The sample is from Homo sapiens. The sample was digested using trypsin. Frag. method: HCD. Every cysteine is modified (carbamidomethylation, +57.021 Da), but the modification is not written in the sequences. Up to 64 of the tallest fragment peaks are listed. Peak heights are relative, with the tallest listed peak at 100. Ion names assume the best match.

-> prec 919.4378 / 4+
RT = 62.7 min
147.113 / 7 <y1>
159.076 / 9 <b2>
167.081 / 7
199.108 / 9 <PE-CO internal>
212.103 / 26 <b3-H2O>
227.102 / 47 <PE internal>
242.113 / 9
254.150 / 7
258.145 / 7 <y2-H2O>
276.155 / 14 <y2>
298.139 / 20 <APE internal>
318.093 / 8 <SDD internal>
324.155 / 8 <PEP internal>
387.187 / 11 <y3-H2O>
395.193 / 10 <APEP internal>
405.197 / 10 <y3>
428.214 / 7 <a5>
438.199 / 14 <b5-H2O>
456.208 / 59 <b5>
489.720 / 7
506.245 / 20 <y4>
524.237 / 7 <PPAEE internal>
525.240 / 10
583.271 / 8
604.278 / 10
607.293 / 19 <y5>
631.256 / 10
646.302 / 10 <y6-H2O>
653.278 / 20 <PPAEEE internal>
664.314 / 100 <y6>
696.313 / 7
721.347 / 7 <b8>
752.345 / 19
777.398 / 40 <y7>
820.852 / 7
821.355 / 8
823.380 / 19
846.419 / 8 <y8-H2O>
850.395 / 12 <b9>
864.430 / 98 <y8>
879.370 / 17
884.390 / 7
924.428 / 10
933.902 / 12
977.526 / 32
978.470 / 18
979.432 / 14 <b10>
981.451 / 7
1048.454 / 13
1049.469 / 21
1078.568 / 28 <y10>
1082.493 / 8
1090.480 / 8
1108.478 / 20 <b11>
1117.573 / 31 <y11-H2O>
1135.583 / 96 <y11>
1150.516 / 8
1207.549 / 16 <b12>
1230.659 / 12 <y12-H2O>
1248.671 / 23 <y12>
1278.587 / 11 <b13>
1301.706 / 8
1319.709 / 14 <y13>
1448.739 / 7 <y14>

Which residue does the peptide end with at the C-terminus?
K = lysine.

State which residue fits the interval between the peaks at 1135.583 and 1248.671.
Observed 113.088, residue mass 113.084, matched to leucine or isoleucine (L/I).

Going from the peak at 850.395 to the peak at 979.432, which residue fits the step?
Gap: 129.037 | Match: glutamate (E) | Residue mass: 129.043

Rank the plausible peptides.
ASAPEPPAEEEVATGTTSASDDLEALGTLSLGTTEEK (99%)

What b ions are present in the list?
b2, b5, b8, b9, b10, b11, b12 and b13.